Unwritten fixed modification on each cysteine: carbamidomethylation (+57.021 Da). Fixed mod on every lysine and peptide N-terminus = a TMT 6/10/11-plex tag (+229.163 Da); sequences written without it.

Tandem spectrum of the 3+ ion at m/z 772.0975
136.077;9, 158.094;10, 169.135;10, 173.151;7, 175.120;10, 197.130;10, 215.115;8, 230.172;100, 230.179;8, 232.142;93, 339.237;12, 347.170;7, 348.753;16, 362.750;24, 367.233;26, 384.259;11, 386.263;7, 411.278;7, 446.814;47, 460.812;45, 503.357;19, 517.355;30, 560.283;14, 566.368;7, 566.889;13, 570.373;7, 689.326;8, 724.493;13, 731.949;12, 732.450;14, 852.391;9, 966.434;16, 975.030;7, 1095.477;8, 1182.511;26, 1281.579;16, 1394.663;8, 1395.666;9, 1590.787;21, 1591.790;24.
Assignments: Imm-Y 136.077, y1-NH3 158.094, internal PV-CO 169.135, y1 175.120, internal PV 197.130, y2-NH3 215.115, cleaved tag 230.172, y2 232.142, a1 339.237, y3 347.170, b2++ 362.750, b1 367.233, b3++ 411.278, b4++ 460.812, b5++ 517.355, y5 560.283, b6++ 566.889, y6 689.326, b2 724.493, b9++ 731.949, b9++ isotope 732.450, y7 852.391, y8 966.434, y9 1095.477, y10 1182.511, y11 1281.579, y12 1394.663, y12 isotope 1395.666, y14 1590.787, y14 isotope 1591.790
Suggested sequence: HKPVIVSENYENVDGR - very strong, 99%
Formula: C96[13C]8H166N26[15N]2O31 | Intensity explained: 82% | Bond coverage: 14 of 15 | Source protein: Uncharacterized protein (Dhaf_1087, B8FZS3) | Protein positions: 9-24 | Measured neutral mass: 2313.271 Da | Residues whose order the peaks leave open: N12-V13

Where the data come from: The material is from Desulfitobacterium hafniense DCB-2. Recorded for this sample: strain: DCB-2; material: cells; extract: OFF-Gel peptide fraction; fraction: 05. The digest was prepared with trypsin. Spectra were acquired by HCD fragmentation; the instrument was Orbitrap Fusion Lumos.